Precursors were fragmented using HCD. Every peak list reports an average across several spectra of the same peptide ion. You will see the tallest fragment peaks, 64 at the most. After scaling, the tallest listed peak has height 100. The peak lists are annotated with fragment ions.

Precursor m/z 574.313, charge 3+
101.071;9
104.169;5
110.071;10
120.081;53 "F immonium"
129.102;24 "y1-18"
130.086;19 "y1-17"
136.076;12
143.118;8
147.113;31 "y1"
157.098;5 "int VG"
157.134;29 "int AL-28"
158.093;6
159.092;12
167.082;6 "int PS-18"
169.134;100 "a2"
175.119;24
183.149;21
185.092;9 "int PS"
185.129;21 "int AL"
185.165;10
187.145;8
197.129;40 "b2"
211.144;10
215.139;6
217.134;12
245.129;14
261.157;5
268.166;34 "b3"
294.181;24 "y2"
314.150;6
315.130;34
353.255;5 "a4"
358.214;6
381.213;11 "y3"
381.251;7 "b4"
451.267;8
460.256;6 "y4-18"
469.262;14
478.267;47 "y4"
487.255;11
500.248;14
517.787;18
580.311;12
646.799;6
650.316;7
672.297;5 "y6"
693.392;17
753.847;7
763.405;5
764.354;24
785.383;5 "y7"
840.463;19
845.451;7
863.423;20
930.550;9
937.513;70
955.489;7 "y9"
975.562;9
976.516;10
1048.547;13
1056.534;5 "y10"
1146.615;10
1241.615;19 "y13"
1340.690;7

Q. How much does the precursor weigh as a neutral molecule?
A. M = (m/z − 1.00728) × 3 = 1719.917 Da.

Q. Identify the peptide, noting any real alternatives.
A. {"PVALVGGATGLIGDPSFK with a sodium ion in place of a proton (+21.982 Da); the site is not settled": "99%"}

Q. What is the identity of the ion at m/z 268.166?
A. The ion observed at m/z 268.166 is b3. It represents the first 3 residues (PVA), charge 1+.

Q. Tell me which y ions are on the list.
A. y1, y2, y3, y4, y6, y7, y9, y10 and y13.

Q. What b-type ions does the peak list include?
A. b2, b3 and b4.

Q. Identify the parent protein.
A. Tyrosine--tRNA ligase (tyrS, P0AGJ9), residues 68 to 85.